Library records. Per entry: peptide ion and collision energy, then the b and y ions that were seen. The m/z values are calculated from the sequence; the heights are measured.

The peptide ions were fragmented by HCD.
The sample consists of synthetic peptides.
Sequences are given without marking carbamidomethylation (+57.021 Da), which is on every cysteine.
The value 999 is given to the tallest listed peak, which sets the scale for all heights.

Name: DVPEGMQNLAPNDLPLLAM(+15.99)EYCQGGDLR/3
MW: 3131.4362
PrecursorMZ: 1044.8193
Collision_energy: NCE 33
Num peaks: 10
175.119 440 y(1)
215.103 77 b(2)
288.203 999 y(2)
460.251 97 y(4)
517.273 209 y(5)
645.331 173 y(6)
984.445 136 b(9)
1055.483 280 b(10)
1131.548 100 y(20)(2+)
1494.689 125 b(14)

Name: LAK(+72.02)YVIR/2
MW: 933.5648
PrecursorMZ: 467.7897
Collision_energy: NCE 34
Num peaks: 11
175.119 412 y(1)
185.128 125 b(2)
288.203 165 y(2)
324.192 34 b(5)(2+)
375.729 80 y(5)(2+)
385.245 145 b(3)
387.271 283 y(3)
411.248 29 y(6)(2+)
550.335 999 y(4)
750.451 834 y(5)
821.488 953 y(6)

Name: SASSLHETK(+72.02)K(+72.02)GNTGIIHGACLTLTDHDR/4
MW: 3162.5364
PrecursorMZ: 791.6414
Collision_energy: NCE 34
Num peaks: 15
159.076 427 b(2)
175.119 999 y(1)
427.205 921 y(3)
542.232 220 y(4)
583.283 321 b(6)
643.279 608 y(5)
712.326 123 b(7)
756.363 390 y(6)
813.374 312 b(8)
857.411 387 y(7)
970.495 144 y(8)
975.976 182 y(18)(2+)
1013.490 472 b(9)
1213.606 265 b(10)
1258.584 211 y(11)

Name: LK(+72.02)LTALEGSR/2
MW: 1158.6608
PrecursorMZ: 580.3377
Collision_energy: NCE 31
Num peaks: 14
175.119 97 y(1)
262.151 10 y(2)
300.192 15 b(5)(2+)
314.207 610 b(2)
421.255 1 b(7)(2+)
423.738 4 y(8)(2+)
427.292 64 b(3)
523.796 57 y(9)(2+)
528.339 7 b(4)
561.299 1 y(5)
632.336 107 y(6)
733.384 622 y(7)
846.468 999 y(8)
1046.584 64 y(9)

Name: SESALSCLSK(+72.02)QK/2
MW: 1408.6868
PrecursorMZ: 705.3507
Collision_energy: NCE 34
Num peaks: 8
147.113 932 y(1)
217.082 999 b(2)
275.171 309 y(2)
304.114 445 b(3)
375.151 214 b(4)
475.287 490 y(3)
562.320 665 y(4)
675.404 419 y(5)

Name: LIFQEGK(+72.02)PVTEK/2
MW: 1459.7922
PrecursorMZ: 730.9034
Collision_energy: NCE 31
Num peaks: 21
147.113 484 y(1)
227.175 797 b(2)
276.155 160 y(2)
374.244 77 b(3)
377.203 391 y(3)
415.735 16 y(7)(2+)
480.256 31 y(8)(2+)
493.271 112 b(8)(2+)
502.302 67 b(4)
542.805 47 b(9)(2+)
544.285 104 y(9)(2+)
573.324 999 y(5)
617.819 74 y(10)(2+)
674.361 25 y(11)(2+)
773.440 23 y(6)
830.462 528 y(7)
888.483 11 b(7)
959.504 536 y(8)
1087.563 158 y(9)
1234.631 244 y(10)
1347.715 15 y(11)